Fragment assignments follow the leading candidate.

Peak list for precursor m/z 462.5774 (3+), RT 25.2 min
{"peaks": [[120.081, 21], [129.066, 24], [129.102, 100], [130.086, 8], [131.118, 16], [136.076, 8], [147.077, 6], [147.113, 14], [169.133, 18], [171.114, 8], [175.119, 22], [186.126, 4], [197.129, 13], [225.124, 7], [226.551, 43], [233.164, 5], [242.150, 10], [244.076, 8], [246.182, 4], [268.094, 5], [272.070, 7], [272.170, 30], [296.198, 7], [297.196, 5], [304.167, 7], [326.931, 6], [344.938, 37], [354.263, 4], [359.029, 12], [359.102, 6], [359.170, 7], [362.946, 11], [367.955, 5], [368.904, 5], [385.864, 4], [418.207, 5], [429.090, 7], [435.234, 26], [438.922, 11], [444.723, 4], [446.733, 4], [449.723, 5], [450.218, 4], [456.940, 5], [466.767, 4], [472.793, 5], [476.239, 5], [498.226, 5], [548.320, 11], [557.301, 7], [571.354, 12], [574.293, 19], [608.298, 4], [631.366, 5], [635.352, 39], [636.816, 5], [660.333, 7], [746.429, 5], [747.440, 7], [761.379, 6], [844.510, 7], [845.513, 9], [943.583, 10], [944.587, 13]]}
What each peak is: 147.11 = y1 +K | 246.18 = y2 +V | 660.33 = y6 | 761.38 = y7 +T | 608.30 = y11++ | 636.82 = y12++ +G | 171.11 = b2 +IG | 449.72 = b9++ | 129.10 = y1-H2O | 130.09 = y1-NH3 | 476.24 = y9-H2O++ | 304.17 = b6-H2O++ | 498.23 = b10-NH3++ | 120.08 = immonium F
Suggested sequence: IGVFAHTGDNQVK - very likely
Modifications: none; Chemical formula: C61H96N18O19; Bonds covered: 7 of 12; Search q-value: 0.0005; Protein: VID27 cytoplasmic protein (FOMPIDRAFT_1028616, S8FRB9); Protein positions: 417-429

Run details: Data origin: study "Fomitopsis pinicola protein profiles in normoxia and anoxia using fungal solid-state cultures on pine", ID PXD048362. Organism: Fomitopsis pinicola. Proteolysis was carried out with trypsin. Mass spectrometer used: Orbitrap Exploris 480.